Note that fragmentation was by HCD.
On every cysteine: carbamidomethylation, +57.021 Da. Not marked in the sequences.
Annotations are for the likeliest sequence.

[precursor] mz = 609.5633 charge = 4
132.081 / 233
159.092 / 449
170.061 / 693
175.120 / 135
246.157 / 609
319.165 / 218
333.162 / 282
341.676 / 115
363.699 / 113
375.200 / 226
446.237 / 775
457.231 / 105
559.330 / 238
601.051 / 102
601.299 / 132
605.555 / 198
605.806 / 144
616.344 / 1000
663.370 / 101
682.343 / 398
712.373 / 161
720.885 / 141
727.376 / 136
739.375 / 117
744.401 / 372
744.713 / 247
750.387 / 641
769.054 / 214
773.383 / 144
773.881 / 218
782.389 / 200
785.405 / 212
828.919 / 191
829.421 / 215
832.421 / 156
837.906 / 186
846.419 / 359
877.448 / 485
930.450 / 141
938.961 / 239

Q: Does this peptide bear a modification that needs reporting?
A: No reportable modification.

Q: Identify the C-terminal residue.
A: Arginine, symbol R.

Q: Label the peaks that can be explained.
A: {"175.120": "y1 +R", "246.157": "y2 +A", "375.200": "y3 +E", "446.237": "y4 +A", "616.344": "y6 +GL", "744.401": "y7 +Q", "663.370": "y12(2+)", "720.885": "y13(2+) +D", "785.405": "y14(2+) +E", "828.919": "y15(2+) +S", "877.448": "y16(2+) +P", "712.373": "y19(3+) +RPQ", "750.387": "y20(3+) +N", "457.231": "b3 +WNR", "682.343": "b5 +PQ", "341.676": "b5(2+)", "782.389": "b13(2+)", "846.419": "b14(2+) +Q", "938.961": "b16(2+) +QG", "727.376": "y7-17", "363.699": "y7-18(2+)", "333.162": "b5-17(2+)", "773.383": "b13-18(2+)", "773.881": "b13-17(2+)", "837.906": "b14-17(2+)", "930.450": "b16-17(2+)", "159.092": "immonium W", "829.421": "y15(2+) isotope"}

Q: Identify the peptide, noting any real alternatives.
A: WNRPQPSEDRLPSQQGLAEAR
P(correct): 0.99

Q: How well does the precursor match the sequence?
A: With a calculated m/z of 609.5598, the error comes to +5.7 ppm.

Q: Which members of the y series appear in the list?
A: y1, y2, y3, y4, y6, y7, y12, y13, y14, y15, y16, y19 and y20.

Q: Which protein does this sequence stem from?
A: Phosphatidylinositol-3,5-bisphosphate 3-phosphatase MTMR14 (MTMR14, Q8NCE2), residues 491 to 511.